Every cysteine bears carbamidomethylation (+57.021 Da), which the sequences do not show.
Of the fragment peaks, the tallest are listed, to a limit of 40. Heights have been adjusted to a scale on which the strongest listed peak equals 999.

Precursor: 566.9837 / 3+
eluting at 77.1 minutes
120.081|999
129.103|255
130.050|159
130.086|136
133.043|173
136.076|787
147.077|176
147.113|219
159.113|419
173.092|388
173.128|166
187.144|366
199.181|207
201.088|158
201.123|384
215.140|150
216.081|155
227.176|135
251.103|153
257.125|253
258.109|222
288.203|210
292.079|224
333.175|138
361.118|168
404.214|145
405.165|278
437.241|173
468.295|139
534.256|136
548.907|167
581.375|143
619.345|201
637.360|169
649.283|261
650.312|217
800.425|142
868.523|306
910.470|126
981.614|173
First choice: AECMLILSSIIHLAK (prob. 99%)
Mods: only the fixed ones; Mass error: +5.0 ppm; Backbone bonds with an ion: 7 of 14; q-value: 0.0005; Observed mass: 1697.929 Da; Order not shown by the fragments: A1-E2, M4-I6, S8-I10, H12-A14
Identified fragments:
120.081|999 none
129.103|255 y1-18
130.050|159 none
130.086|136 y1-17
133.043|173 immonium C(cam)
136.076|787 none
147.077|176 none
147.113|219 y1
159.113|419 none
173.092|388 a2
173.128|166 none
187.144|366 none
199.181|207 none
201.088|158 b2
201.123|384 y2-17
215.140|150 none
216.081|155 none
227.176|135 none
251.103|153 none
257.125|253 none
258.109|222 none
288.203|210 none
292.079|224 none
333.175|138 none
361.118|168 b3
404.214|145 none
405.165|278 internal CML
437.241|173 none
468.295|139 y4
534.256|136 none
548.907|167 none
581.375|143 y5
619.345|201 none
637.360|169 none
649.283|261 none
650.312|217 none
800.425|142 none
868.523|306 y8
910.470|126 none
981.614|173 y9

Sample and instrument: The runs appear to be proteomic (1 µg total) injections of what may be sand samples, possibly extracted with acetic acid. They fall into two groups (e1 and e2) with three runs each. The protease here was trypsin. Ions fragmented via HCD.